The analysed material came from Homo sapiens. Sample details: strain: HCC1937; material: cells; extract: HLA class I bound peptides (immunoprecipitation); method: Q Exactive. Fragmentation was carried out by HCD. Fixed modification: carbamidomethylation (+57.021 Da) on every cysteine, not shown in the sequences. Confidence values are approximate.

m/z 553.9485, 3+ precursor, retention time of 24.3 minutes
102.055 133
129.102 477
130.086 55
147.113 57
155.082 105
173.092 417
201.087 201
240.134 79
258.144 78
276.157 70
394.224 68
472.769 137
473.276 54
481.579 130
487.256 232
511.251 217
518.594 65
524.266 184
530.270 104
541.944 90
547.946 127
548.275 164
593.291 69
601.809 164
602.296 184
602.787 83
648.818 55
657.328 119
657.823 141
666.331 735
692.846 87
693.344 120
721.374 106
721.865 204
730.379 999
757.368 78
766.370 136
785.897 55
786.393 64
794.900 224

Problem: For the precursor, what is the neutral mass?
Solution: Mass (neutral) 1658.824 Da, computed as (m/z − 1.00728) × 3.

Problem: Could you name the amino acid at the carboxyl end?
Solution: Lysine, symbol K.

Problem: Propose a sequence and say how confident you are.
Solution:
1) AEKEEENRRLEEK (prob. 99%)

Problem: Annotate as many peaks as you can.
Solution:
y1 +K: 147.113
y2 +E: 276.157
y7^2: 472.769
y9^2 +EE: 601.809
y10^2 +E: 666.331
y11^2 +K: 730.379
y11^3: 487.256
y12^2 +E: 794.900
y12^3: 530.270
b2 +AE: 201.087
b11^2: 692.846
b12^2 +E: 757.368
y1-H2O: 129.102
y1-NH3: 130.086
y2-H2O: 258.144
y9-NH3^2: 593.291
y10-H2O^2: 657.328
y10-NH3^2: 657.823
y11-H2O^2: 721.374
y11-NH3^2: 721.865
y12-H2O^2: 785.897
y12-NH3^2: 786.393
a2: 173.092
prec-H2O^3: 547.946
prec-NH3^3: 548.275
Imm-E: 102.055
b11^2+i: 693.344